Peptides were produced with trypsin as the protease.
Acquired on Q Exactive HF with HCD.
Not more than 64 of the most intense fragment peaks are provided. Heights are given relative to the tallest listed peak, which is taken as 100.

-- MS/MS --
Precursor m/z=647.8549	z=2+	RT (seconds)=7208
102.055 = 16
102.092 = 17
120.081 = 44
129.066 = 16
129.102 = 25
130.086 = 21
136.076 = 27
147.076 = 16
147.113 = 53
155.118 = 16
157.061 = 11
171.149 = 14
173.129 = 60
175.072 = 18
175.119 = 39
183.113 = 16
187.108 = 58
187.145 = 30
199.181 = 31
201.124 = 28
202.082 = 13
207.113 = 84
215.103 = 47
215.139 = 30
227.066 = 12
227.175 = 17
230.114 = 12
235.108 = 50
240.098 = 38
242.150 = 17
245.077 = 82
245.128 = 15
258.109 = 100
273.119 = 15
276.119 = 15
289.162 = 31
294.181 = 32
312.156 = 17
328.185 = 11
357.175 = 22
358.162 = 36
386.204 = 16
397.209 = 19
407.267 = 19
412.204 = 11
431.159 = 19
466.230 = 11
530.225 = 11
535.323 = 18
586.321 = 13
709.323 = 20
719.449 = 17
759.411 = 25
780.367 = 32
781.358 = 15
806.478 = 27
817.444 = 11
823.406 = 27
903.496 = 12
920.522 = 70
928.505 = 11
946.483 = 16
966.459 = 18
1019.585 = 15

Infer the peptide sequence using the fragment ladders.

The 2+ precursor at m/z 647.8549 corresponds to a neutral mass of 1293.695 Da.

The y-ion series, read from the C-terminus, with a start of 19.018 (water plus a proton):
y1 147.113: +128.095 = K
y2 294.181: +147.068 = F
y3 407.267: +113.086 = L/I
y4 535.323: +128.056 = Q
y6 719.449: +184.126 = a gap, perhaps A + L/I
y7 806.478: +87.029 = S
y8 920.522: +114.044 = N
y9 1019.585: +99.063 = V
Step from the final y ion to the whole peptide (MH+): 275.12 = a gap, perhaps F + Q, or K + M(+15.99)

With a proton (1.007) as the starting point, the b ladder from the N-terminus reads:
b2 175.072: +174.065 = maybe S + S
b3 276.119: +101.047 = T

Reading, N- to C-terminus: {174.065}TVNS{184.126}QLFK (unresolved stretches are given as masses). Mass does not tell L from I, so L stands for either.

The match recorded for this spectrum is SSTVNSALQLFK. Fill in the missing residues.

174.065 Da is SS, whose residues add up to 174.064.
184.126 Da is AL, whose residues add up to 184.121.
Calculated mass 1293.693 Da; observed 1293.695 Da.

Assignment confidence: almost certain, 99%
Fragment annotation: 120.081: F immonium; 129.102: y1-H2O; 130.086: y1-NH3; 147.076: a2; 147.113: y1; 157.061: b2-H2O; 175.072: b2; 258.109: b3-H2O; 273.119: internal NSA; 276.119: b3; 294.181: y2; 357.175: b4-H2O; 386.204: internal NSAL; 407.267: y3; 535.323: y4; 719.449: y6; 806.478: y7; 903.496: y8-NH3; 920.522: y8; 1019.585: y9